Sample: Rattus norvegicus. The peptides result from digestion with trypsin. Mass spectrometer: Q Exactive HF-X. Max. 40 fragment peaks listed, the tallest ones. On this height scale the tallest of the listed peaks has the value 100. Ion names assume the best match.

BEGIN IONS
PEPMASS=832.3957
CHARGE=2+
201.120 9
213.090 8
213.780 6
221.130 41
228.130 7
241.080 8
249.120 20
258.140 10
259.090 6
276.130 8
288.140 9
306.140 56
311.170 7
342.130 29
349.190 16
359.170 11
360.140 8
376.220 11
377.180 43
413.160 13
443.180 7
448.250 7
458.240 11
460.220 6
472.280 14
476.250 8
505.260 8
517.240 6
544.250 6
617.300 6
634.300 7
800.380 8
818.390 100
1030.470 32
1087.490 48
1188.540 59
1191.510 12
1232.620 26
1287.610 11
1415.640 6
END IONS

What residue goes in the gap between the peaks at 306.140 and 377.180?
A gap of 71.040 fits alanine (A), residue mass 71.037.

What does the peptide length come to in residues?
The peptide has 17 residues.

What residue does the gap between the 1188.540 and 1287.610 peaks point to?
gap=99.070; residue=valine (V); residue mass=99.068

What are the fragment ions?
376.220 is y4+ | 505.260 is y5+ | 634.300 is y6+ | 818.390 is y8+ | 1087.490 is y11+ | 544.250 is y11++ | 1188.540 is y12+ | 1287.610 is y13+ | 1415.640 is y15+ | 249.120 is b2+ | 306.140 is b3+ | 377.180 is b4+ | 476.250 is b5+ | 1030.470 is b11+ | 800.380 is y8-H2O+ | 288.140 is b3-H2O+ | 359.170 is b4-H2O+ | 458.240 is b5-H2O+ | 221.130 is a2+ | 241.080 is int. EE-H2O | 259.090 is int. EE | 443.180 is int. PSEE

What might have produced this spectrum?
* TFGAVTGPDPSEEAGTK (99%)